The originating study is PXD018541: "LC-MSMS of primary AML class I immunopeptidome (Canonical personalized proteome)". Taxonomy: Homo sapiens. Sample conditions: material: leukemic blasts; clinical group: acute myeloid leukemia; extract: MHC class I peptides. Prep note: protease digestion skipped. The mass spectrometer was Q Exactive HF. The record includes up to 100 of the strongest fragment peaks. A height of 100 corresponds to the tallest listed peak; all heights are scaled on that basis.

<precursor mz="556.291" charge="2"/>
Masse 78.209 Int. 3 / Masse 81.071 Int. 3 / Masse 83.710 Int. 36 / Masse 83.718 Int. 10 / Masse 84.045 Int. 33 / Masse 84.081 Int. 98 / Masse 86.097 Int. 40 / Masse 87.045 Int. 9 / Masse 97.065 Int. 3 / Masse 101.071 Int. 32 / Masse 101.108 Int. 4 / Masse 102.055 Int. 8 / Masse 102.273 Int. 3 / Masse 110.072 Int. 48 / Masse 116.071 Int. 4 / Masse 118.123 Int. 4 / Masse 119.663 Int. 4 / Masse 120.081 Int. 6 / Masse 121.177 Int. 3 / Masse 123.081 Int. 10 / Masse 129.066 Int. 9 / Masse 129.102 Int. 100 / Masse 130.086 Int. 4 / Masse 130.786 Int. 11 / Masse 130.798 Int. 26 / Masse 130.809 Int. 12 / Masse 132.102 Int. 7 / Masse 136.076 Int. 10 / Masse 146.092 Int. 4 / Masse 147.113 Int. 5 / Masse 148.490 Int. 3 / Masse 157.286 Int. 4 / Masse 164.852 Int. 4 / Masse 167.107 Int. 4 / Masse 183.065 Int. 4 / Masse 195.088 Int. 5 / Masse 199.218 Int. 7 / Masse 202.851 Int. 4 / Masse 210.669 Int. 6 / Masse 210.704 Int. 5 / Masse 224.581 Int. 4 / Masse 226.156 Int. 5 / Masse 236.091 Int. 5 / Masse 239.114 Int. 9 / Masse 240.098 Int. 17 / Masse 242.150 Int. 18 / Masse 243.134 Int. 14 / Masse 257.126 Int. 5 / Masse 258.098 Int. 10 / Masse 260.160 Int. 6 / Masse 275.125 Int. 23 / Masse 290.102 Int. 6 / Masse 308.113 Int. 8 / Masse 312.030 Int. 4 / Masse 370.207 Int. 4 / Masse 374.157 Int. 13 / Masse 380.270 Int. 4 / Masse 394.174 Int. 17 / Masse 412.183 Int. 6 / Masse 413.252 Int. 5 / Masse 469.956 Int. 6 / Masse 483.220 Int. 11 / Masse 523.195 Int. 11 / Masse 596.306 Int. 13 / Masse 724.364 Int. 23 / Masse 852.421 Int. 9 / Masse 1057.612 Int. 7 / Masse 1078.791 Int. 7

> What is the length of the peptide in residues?
9 residues.

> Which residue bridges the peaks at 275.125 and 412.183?
Peak-to-peak difference 137.058; matches histidine (H), residue mass 137.059.

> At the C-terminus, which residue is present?
L/I, leucine or isoleucine.

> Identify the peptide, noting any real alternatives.
HHHALQQQL
Assignment confidence: almost certain

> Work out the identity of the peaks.
84.045 [immonium Q-NH3], 86.097 [immonium L/I], 101.071 [immonium Q], 110.072 [immonium H], 132.102 [y1], 242.150 [y2-H2O], 243.134 [y2-NH3], 260.160 [y2], 275.125 [b2], 370.207 [y3-H2O], 394.174 [b3-H2O], 412.183 [b3], 483.220 [b4], 596.306 [b5], 724.364 [b6], 852.421 [b7]

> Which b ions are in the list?
b2, b3, b4, b5, b6 and b7.